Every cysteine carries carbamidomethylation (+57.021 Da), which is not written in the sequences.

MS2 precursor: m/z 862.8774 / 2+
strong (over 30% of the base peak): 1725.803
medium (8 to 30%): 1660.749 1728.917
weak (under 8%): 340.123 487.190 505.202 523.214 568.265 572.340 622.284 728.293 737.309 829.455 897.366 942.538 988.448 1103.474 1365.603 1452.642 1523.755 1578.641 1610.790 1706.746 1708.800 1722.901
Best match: SGGASYVDFLCHM(ox)HK
Chance of being right: 90%
Monoisotopic mass: 1723.7447 Da | Precursor error: -2.6 ppm | Matched intensity: 12% | Bonds covered: 8 of 14 | Protein: SEC24 homolog C, COPII coat complex component (Sec24c, G3X972) | Protein positions: 1075-1089 | Observed mass: 1723.740 Da | Peptide ends: one end was not made by the enzyme | Stretches of unproven order: S1-A4, F9-L10, H12-H14
Identified fragments:
mz,ion
505.202,b6-H2O
523.214,b6
568.265,y4
622.284,b7
728.293,y5
737.309,b8
988.448,y7
1103.474,y8
1365.603,y10
1452.642,y11
1578.641,b14

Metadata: Material from Mus musculus was analysed. The protease used was trypsin. Data were collected on timsTOF Pro. Peaks come from MaxQuant's processed lists, in which most multiply charged fragments are given as 1+.